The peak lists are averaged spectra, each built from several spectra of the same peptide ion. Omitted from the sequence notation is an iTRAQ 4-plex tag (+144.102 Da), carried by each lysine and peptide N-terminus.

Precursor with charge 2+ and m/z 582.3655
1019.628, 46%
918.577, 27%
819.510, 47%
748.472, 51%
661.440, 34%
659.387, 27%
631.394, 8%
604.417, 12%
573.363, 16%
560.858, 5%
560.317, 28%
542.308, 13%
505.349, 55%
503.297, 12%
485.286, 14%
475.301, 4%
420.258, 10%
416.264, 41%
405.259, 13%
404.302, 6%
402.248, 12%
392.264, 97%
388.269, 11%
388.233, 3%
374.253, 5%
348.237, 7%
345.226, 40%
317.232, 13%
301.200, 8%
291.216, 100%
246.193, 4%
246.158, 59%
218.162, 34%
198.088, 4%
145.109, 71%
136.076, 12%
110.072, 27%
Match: TVASGVITK
Assignment confidence: 99%
Modifications: only the fixed ones
Monoisotopic mass: 1162.7165 Da
Share of listed intensity explained: 84%
Bonds covered: 8 of 8
Order not shown by the fragments: none
Peak labels: tag ion at 145.109 | a1 at 218.162 | b1 at 246.158 | y1 at 291.216 | a2 at 317.232 | b2 at 345.226 | y2-18 at 374.253 | a3 at 388.269 | y2 at 392.264 | b3 at 416.264 | a4 at 475.301 | b4-18 at 485.286 | b4 at 503.297 | y3 at 505.349 | b5-18 at 542.308 | b5 at 560.317 | p-18^2 at 573.363 | y4 at 604.417 | a6 at 631.394 | b6 at 659.387 | y5 at 661.440 | y6 at 748.472 | y7 at 819.510 | y8 at 918.577

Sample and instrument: Species of origin: Plasmodium falciparum. Fragment ions were generated by HCD.